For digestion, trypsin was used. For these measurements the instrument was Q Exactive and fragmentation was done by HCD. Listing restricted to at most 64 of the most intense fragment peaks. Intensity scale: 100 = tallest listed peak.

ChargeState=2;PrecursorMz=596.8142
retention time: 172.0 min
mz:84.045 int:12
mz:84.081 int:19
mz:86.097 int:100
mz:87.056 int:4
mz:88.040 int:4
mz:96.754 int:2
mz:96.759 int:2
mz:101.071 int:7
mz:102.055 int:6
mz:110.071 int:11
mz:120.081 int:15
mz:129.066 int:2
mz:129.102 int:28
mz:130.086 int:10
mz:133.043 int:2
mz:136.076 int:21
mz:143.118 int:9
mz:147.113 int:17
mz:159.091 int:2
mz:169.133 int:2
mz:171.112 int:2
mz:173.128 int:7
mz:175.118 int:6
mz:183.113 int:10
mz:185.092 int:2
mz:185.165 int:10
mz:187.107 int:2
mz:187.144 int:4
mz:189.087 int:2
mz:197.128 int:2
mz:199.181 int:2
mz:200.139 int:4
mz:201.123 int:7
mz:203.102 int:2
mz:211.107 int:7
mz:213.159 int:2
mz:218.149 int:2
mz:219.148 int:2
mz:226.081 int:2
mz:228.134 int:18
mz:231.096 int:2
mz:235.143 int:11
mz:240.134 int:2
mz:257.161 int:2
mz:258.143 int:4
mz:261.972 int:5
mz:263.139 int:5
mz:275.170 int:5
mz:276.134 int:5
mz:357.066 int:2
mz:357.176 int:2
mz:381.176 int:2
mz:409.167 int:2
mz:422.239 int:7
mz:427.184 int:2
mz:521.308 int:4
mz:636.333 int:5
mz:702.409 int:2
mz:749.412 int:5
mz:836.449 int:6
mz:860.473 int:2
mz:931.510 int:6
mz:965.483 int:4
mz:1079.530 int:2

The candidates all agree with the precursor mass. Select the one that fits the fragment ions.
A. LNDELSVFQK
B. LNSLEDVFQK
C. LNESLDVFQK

The answer is C. Matched b and y ions per candidate: 7 for A, 8 for B and 11 for C.

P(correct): 0.99
Interpreted peaks: 147.113 = y1; 275.170 = y2; 422.239 = y3; 521.308 = y4; 636.333 = y5; 749.412 = y6; 836.449 = y7; 965.483 = y8; 1079.530 = y9; 228.134 = b2; 357.176 = b3; 129.102 = y1-H2O; 130.086 = y1-NH3; 257.161 = y2-H2O; 258.143 = y2-NH3; 211.107 = b2-NH3; 427.184 = b4-NH3; 200.139 = a2; 173.128 = internal-SL-CO; 183.113 = internal-SL-H2O; 201.123 = internal-SL; 276.134 = internal-FQ; 84.045 = imm. E-H2O; 84.081 = imm. K-NH3; 86.097 = imm. L/I; 87.056 = imm. N; 88.040 = imm. D; 101.071 = imm. Q; 102.055 = imm. E; 120.081 = imm. F